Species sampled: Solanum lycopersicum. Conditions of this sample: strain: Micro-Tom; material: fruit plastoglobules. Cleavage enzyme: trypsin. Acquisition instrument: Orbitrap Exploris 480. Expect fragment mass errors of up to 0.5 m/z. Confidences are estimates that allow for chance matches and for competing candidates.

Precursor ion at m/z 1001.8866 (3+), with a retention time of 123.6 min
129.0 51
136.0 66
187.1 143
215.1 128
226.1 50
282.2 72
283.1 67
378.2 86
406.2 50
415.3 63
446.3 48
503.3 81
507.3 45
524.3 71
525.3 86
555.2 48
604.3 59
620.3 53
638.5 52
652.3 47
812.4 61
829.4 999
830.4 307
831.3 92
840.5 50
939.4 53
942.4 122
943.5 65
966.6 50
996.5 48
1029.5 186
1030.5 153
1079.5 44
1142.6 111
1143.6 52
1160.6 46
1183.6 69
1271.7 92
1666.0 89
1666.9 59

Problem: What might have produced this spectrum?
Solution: TIYFLSDVGTLKPIAIELSLPQTGPSSR, probability 99%

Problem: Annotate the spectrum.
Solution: y4 = 446.3 | y5 +G = 503.3 | y6 +T = 604.3 | y8 +PQ = 829.4 | y8 2+ = 415.3 | y9 +L = 942.4 | y10 +S = 1029.5 | y11 +L = 1142.6 | y12 +E = 1271.7 | y16 = 1666.0 | y23 2+ = 1183.6 | b2 +TI = 215.1 | b3 +Y = 378.2 | b4 +F = 525.3 | b5 +L = 638.5 | b7 +SD = 840.5 | b8 +V = 939.4 | b9 +G = 996.5 | b4-H2O = 507.3 | b5-H2O = 620.3 | b10-H2O = 1079.5 | a2 = 187.1 | imm Y = 136.0 | y8 M+1 = 830.4 | y9 M+1 = 943.5 | y10 M+1 = 1030.5 | y11 M+1 = 1143.6 | y16 M+1 = 1666.9

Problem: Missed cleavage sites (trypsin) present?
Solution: The peptide contains none.

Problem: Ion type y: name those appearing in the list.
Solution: y4, y5, y6, y8, y9, y10, y11, y12, y16 and y23.

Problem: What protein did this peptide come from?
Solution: Lipoxygenase (loxD, A0A3Q7FWG1), residues 504 to 531.

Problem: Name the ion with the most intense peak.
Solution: The identity of the m/z 829.4 peak is y8: the last 8 residues (PQTGPSSR), charge 1+.